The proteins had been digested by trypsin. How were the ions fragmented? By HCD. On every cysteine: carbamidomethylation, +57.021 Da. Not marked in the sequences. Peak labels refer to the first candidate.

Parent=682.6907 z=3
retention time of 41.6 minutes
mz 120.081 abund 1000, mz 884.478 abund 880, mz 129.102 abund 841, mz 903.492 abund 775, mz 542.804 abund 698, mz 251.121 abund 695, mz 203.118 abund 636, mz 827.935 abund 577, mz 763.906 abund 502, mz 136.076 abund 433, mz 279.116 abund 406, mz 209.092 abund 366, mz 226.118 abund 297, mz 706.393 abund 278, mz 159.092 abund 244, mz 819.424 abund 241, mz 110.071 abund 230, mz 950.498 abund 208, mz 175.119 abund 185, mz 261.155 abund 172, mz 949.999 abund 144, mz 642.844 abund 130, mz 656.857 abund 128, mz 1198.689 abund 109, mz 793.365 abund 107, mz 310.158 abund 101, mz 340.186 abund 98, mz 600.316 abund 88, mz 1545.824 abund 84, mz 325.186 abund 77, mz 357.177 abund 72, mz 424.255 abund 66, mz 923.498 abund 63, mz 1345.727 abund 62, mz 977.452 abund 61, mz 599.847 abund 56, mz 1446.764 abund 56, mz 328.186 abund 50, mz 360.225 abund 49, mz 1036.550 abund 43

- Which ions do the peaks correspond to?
  - y1, 175.119
- y9²⁺, 542.804
- y10²⁺, 600.316
- y11²⁺, 656.857
- y12²⁺, 706.393
- y13²⁺, 763.906
- y14²⁺, 827.935
- y15²⁺, 884.478
- y16²⁺, 949.999
- b2, 279.116
- y14-NH3²⁺, 819.424
- a2, 251.121
- int(DVL), 328.186
- int(LQD), 357.177
- Imm-F, 120.081
- Imm-W, 159.092
- y16²⁺ isotope, 950.498

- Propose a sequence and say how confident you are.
  FMLQDVLDLRGSNWVPR [99%]